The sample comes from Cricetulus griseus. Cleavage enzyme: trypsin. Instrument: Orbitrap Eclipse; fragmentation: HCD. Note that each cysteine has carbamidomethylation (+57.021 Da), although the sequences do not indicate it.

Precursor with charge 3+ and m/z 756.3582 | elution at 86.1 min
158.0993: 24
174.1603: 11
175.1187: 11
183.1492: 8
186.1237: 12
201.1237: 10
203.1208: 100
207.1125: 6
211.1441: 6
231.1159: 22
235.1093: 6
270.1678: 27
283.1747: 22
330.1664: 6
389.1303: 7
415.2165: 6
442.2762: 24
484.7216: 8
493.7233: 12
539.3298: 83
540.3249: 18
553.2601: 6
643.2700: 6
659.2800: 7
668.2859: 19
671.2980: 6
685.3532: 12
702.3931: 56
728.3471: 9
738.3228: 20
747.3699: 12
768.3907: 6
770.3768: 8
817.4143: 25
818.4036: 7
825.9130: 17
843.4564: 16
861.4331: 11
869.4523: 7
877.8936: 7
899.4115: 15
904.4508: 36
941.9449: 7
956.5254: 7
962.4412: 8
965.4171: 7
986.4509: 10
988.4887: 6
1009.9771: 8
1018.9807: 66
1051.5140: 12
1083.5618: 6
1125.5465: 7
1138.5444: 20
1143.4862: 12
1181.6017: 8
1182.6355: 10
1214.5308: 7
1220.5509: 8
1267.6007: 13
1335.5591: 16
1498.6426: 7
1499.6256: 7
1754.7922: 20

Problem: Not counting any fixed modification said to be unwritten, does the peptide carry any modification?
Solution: The answer is no.

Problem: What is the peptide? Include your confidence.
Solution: MVPGKPMCVESFSDYPPLGR
Match confidence: 99%

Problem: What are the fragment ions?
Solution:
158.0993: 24 [?]
174.1603: 11 [?]
175.1187: 11 [y1]
183.1492: 8 [internal PL-CO]
186.1237: 12 [internal GK]
201.1237: 10 [?]
203.1208: 100 [a2]
207.1125: 6 [internal SF-CO]
211.1441: 6 [internal PL]
231.1159: 22 [b2]
235.1093: 6 [internal SF]
270.1678: 27 [y5++]
283.1747: 22 [internal PGK]
330.1664: 6 [?]
389.1303: 7 [internal PMC]
415.2165: 6 [?]
442.2762: 24 [y4]
484.7216: 8 [?]
493.7233: 12 [?]
539.3298: 83 [y5]
540.3249: 18 [?]
553.2601: 6 [?]
643.2700: 6 [?]
659.2800: 7 [?]
668.2859: 19 [?]
671.2980: 6 [internal PGKPMC]
685.3532: 12 [?]
702.3931: 56 [y6]
728.3471: 9 [?]
738.3228: 20 [?]
747.3699: 12 [?]
768.3907: 6 [?]
770.3768: 8 [?]
817.4143: 25 [y7]
818.4036: 7 [?]
825.9130: 17 [?]
843.4564: 16 [?]
861.4331: 11 [?]
869.4523: 7 [?]
877.8936: 7 [y15++]
899.4115: 15 [?]
904.4508: 36 [y8]
941.9449: 7 [y16++]
956.5254: 7 [?]
962.4412: 8 [?]
965.4171: 7 [?]
986.4509: 10 [?]
988.4887: 6 [?]
1009.9771: 8 [y18-H2O++]
1018.9807: 66 [y18++]
1051.5140: 12 [y9]
1083.5618: 6 [?]
1125.5465: 7 [?]
1138.5444: 20 [y10]
1143.4862: 12 [?]
1181.6017: 8 [?]
1182.6355: 10 [?]
1214.5308: 7 [?]
1220.5509: 8 [?]
1267.6007: 13 [y11]
1335.5591: 16 [?]
1498.6426: 7 [?]
1499.6256: 7 [?]
1754.7922: 20 [y15]

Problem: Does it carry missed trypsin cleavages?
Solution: Count: 0.

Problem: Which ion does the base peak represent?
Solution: The m/z 203.1208 peak is a2, meaning the first 2 residues (MV), charge 1+, minus CO.

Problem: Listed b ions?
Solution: b2.